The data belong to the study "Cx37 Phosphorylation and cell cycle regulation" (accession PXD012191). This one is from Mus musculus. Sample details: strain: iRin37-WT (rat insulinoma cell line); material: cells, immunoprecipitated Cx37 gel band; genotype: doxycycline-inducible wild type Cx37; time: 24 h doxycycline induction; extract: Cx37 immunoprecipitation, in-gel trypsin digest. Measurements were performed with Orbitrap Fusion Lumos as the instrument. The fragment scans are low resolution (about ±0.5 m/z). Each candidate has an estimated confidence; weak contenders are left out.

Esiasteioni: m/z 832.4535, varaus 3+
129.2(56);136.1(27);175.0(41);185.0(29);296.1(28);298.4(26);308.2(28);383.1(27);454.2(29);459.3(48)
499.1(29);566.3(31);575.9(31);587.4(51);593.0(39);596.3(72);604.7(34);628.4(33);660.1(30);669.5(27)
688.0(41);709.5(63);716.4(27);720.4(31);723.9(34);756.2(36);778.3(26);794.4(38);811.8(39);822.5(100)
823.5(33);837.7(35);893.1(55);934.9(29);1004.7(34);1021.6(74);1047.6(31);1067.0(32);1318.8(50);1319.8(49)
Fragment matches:
175.0	y1
459.3	y4
596.3	y5
709.5	y6
822.5	y7
1021.6	y9
1318.8	y12
660.1	y12^2+
723.9	y13^2+
604.7	y16^3+
934.9	y17^2+
628.4	b6
1047.6	b20^2+
296.1	b3-18
383.1	b4-18
185.0	a2
837.7	y15^2+ or b16^2+
823.5	y7 isotope
1319.8	y12 isotope
Proposed peptide: [Ammonia-loss]-QTTSNLGHLNKPSIQALIHGLNR - secure, 99%
Modified residues: ammonia loss on the N-terminus
Calculated mass: 2494.3405 Da
Precursor mass error: -0.7 ppm
Intensity explained: 53%
Cleavages seen: 11 of 22
Source protein: 26S proteasome non-ATPase regulatory subunit 14 (Psmd14, O35593)
Position in protein: 176-198
Species: Mus musculus
Precursor neutral mass: 2494.339 Da
Stretches of unproven order: Q1-L6, H8-N10, P12-I14, Q15-A16, L21-N22